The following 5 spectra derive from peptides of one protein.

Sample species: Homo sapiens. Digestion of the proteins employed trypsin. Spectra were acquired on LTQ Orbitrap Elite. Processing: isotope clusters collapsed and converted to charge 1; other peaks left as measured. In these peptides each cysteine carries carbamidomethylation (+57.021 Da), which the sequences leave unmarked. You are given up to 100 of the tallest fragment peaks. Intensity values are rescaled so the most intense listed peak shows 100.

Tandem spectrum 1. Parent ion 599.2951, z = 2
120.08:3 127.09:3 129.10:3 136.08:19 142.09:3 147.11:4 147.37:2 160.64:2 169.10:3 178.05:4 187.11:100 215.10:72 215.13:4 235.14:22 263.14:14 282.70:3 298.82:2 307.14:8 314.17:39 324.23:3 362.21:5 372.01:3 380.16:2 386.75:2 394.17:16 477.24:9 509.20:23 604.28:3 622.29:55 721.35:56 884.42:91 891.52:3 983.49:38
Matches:
1) DVVYVIDSCK, probability 99%
Fragment matches:
| m/z | ion |
|---|---|
| 129.10 | y1-H2O |
| 136.08 | Y immonium |
| 147.11 | y1 |
| 187.11 | a2 |
| 215.10 | b2 |
| 235.14 | internal VY-CO |
| 263.14 | internal VY |
| 307.14 | y2 |
| 314.17 | b3 |
| 362.21 | internal VVY |
| 394.17 | y3 |
| 477.24 | b4 |
| 509.20 | y4 |
| 604.28 | y5-H2O |
| 622.29 | y5 |
| 721.35 | y6 |
| 884.42 | y7 |
| 983.49 | y8 |

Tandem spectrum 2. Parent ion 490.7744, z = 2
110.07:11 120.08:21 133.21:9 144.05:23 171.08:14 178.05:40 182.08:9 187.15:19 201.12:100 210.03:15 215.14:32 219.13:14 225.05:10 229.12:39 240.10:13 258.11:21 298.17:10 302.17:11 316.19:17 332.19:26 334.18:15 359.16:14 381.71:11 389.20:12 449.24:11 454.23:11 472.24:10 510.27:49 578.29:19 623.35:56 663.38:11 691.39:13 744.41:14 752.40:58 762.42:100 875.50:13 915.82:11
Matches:
1) TPLHEIALS, probability 99%
Fragment matches:
| m/z | ion |
|---|---|
| 110.07 | H immonium |
| 201.12 | y2-H2O |
| 219.13 | y2 |
| 381.71 | b7++ |
| 578.29 | b5 |
| 762.42 | b7 |
| 875.50 | b8 |

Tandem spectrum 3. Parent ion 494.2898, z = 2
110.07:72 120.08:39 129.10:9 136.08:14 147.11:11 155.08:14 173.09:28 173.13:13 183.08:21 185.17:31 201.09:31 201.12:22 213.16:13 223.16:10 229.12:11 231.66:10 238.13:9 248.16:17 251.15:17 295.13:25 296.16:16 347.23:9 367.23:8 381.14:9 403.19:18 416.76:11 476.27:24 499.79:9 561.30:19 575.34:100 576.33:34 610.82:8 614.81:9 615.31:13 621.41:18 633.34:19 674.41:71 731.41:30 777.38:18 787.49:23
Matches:
1) EALVVEVTK, probability 99%
Fragment matches:
| m/z | ion |
|---|---|
| 129.10 | y1-H2O |
| 147.11 | y1 |
| 173.09 | a2 |
| 183.08 | b2-H2O |
| 201.09 | b2 |
| 248.16 | y2 |
| 296.16 | b3-H2O |
| 347.23 | y3 |
| 476.27 | y4 |
| 575.34 | y5 |
| 674.41 | y6 |
| 787.49 | y7 |

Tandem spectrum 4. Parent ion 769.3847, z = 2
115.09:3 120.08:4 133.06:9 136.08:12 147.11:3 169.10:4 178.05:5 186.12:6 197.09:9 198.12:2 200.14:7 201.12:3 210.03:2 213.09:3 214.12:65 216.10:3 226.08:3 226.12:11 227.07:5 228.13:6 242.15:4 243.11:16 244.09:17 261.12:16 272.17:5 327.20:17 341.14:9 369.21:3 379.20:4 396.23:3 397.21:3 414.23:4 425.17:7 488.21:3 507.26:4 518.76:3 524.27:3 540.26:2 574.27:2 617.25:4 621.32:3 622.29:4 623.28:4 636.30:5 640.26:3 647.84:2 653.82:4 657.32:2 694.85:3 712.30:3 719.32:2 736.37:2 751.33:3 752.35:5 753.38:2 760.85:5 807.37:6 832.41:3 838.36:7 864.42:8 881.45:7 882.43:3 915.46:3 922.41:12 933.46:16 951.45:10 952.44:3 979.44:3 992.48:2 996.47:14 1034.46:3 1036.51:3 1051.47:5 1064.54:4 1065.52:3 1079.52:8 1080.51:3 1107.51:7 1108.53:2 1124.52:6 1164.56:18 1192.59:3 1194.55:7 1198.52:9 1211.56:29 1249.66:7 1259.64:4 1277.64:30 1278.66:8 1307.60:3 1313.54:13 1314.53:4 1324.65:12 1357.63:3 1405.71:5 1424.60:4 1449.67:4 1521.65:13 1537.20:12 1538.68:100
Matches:
1) VNLSQDLEHQLQN, probability 99%
Fragment matches:
| m/z | ion |
|---|---|
| 133.06 | y1 |
| 186.12 | a2 |
| 197.09 | b2-NH3 |
| 200.14 | internal NL-CO |
| 201.12 | internal LS |
| 214.12 | b2 |
| 216.10 | internal SQ |
| 228.13 | internal NL |
| 242.15 | internal QL |
| 243.11 | y2-H2O |
| 244.09 | y2-NH3 |
| 261.12 | y2 |
| 327.20 | b3 |
| 396.23 | b4-H2O |
| 397.21 | b4-NH3 |
| 414.23 | b4 |
| 507.26 | internal HQLQ |
| 518.76 | b9++ |
| 574.27 | b10-NH3++ |
| 622.29 | y5-NH3 |
| 653.82 | y11-H2O++ |
| 657.32 | b6 |
| 694.85 | b12-NH3++ |
| 751.33 | y6-NH3 |
| 753.38 | b7-NH3 |
| 864.42 | y7-NH3 |
| 881.45 | y7 |
| 882.43 | b8-NH3 |
| 979.44 | y8-NH3 |
| 996.47 | y8 |
| 1036.51 | b9 |
| 1107.51 | y9-NH3 |
| 1124.52 | y9 |
| 1164.56 | b10 |
| 1194.55 | y10-NH3 |
| 1211.56 | y10 |
| 1249.66 | a11 |
| 1259.64 | b11-H2O |
| 1277.64 | b11 |
| 1324.65 | y11 |
| 1405.71 | b12 |

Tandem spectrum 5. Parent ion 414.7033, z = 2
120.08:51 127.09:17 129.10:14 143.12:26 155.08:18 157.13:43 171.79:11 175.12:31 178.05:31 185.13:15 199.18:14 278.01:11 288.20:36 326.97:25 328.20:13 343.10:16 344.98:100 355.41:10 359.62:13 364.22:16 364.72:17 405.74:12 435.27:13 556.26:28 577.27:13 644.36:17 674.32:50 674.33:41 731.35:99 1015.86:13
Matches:
1) PGPTWDR, probability 95%
Fragment matches:
| m/z | ion |
|---|---|
| 127.09 | a2 |
| 155.08 | b2 |
| 175.12 | y1 |
| 577.27 | y4 |
| 674.32 | y5 |
| 731.35 | y6 |

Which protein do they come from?
ATP-dependent RNA helicase A (DHX9, Q08211).

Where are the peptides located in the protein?
PGPTWDR (135-141), VNLSQDLEHQLQN (276-288), DVVYVIDSCK (724-733), TPLHEIALS (796-804), EALVVEVTK (1108-1116).

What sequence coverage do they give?
They account for 48 of the protein's 1270 residues (4%).